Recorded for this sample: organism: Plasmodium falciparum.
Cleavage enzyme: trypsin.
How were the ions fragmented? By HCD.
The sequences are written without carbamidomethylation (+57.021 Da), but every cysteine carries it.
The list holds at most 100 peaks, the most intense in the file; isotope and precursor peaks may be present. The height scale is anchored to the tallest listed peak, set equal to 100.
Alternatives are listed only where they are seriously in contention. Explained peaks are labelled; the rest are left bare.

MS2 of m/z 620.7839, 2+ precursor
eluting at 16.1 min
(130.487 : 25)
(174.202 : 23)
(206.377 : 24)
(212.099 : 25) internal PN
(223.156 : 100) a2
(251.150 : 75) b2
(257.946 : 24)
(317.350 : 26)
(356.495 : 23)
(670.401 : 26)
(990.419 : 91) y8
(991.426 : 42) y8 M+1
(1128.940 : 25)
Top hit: HLPNEEENMK (tentative, 60%); else something unlisted (tentative, 40%)